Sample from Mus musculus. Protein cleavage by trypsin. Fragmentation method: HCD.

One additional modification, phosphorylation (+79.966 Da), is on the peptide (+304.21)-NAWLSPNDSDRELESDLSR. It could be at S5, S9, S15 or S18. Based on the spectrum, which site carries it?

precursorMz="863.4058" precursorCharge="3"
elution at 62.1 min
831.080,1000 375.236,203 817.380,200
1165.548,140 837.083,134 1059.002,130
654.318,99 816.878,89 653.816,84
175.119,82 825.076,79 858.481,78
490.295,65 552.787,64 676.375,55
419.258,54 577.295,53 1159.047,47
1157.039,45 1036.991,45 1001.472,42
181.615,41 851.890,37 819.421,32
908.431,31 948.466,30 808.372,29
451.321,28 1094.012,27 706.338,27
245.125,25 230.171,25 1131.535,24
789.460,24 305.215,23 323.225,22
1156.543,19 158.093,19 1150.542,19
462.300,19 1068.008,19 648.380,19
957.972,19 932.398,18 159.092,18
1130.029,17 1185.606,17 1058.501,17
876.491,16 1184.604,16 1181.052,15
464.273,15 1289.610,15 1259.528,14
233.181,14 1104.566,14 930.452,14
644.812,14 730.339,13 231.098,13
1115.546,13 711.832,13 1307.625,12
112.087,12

The peptide is (+304.21)-NAWLS(+79.97)PNDSDRELESDLSR; the site is S5. S5 accounts for y11++ at 653.816 and y14++ at 816.878, which S9 cannot do. The fragment evidence, y9++ at 552.787, y11++ at 653.816 and y14++ at 816.878, agrees with S5 but not with S15. ion(s): y3 at 375.236, y11++ at 653.816 and y14++ at 816.878 | fits: S5 | does not fit: S18.

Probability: 99%
Annotation: 175.12: y1; 375.24: y3; 577.30: y5; 706.34: y6; 819.42: y7; 948.47: y8; 1104.57: y9; 552.79: y9++; 653.82: y11++; 816.88: y14++; 419.26: b1; 490.30: b2; 676.38: b3; 789.46: b4; 158.09: y1-NH3; 245.13: y2-NH3; 930.45: y8-H2O; 1289.61: y11-NH3; 644.81: y11-H2O++; 808.37: y14-NH3++; 858.48: b5-H3PO4; 1184.60: b8-H3PO4; 1058.50: b16-H3PO4++; 462.30: a2; 648.38: a3; 112.09: Imm-R-NH3; 159.09: Imm-W; 305.22: whole tag; 654.32: y11++ 13C; 1185.61: b8-H3PO4 13C